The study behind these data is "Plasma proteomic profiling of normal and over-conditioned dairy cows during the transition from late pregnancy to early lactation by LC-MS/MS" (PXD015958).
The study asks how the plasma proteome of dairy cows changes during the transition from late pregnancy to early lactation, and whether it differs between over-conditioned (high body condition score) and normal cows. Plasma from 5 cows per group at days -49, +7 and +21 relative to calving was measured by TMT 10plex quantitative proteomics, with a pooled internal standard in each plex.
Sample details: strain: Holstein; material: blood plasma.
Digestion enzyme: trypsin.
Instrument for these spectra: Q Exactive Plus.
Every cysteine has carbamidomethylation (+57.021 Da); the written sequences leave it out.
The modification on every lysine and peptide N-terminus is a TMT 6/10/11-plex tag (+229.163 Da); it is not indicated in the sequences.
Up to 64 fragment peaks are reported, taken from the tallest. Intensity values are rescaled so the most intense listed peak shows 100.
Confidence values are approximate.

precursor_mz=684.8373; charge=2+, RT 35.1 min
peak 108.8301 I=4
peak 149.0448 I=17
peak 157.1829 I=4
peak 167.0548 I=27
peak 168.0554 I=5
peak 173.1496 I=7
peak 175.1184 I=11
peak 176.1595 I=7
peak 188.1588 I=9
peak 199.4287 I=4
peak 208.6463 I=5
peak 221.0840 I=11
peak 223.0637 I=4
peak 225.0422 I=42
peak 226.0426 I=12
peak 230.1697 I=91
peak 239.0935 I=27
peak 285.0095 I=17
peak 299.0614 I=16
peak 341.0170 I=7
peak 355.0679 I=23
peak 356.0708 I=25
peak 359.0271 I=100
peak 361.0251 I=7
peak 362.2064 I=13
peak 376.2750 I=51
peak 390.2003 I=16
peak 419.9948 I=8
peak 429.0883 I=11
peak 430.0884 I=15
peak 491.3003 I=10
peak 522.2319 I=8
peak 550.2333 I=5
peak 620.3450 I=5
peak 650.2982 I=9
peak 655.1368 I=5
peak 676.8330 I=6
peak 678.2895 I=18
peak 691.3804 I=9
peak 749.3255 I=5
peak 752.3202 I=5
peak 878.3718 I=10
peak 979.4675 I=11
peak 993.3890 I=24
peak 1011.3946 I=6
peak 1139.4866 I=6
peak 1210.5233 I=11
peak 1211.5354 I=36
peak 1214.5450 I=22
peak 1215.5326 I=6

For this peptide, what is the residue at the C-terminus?
K, lysine.

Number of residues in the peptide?
7 residues in total.

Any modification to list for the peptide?
No, none to report.

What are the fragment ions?
376.2750 = y1 +K | 491.3003 = y2 +D | 620.3450 = y3 +E | 691.3804 = y4 +A | 979.4675 = y6 +CQ | 390.2003 = b1 +C | 550.2333 = b2 +C | 678.2895 = b3 +Q | 749.3255 = b4 +A | 878.3718 = b5 +E | 993.3890 = b6 +D | 362.2064 = a1 | 522.2319 = a2 | 650.2982 = a3 | 230.1697 = whole tag

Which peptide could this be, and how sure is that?
CCQAEDK 99%

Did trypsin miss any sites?
No missed cleavages.